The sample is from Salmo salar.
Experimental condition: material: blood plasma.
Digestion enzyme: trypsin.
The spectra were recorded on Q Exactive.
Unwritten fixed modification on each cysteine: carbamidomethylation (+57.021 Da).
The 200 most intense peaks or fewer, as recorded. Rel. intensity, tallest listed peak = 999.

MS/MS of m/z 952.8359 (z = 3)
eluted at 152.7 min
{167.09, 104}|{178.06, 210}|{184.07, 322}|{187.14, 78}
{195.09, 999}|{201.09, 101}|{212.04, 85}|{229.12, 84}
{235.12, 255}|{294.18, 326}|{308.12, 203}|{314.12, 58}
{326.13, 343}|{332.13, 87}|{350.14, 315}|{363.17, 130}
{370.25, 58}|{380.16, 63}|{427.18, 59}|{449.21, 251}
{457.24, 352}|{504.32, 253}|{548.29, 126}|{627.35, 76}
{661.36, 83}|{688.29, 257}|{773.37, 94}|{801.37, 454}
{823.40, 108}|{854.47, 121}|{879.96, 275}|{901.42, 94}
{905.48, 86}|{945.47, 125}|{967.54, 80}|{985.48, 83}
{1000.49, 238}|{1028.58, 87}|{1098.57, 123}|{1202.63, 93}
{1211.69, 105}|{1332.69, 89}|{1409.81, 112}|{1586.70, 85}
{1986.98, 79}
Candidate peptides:
  GHMTNFLPSIPHDVVLMLINAVYFK	0.99
Monoisotopic mass: 2855.4866 Da
Error: -0.3 ppm
Residues the ladder does not order: G1-H2, N5-F6, P8-D13, I19-N20, A21-V22, F24-K25
Annotation:
  195.09 b2
  801.37 b7
  457.24 y3
  326.13 b3
  294.18 y2
  350.14 int PHD
  879.96 b16^2+
  688.29 b6
  235.12 int PH
  449.21 int PHDV
  308.12 b3-H2O
  363.17 int TNF
  548.29 int PHDVV
  945.47 b17^2+
  854.47 y7
  1409.81 y12
  823.40 b15^2+
  1211.69 y10
  167.09 a2
  773.37 a7
  1028.58 y18^2+
  661.36 int PHDVVL
  627.35 y5
  427.18 b4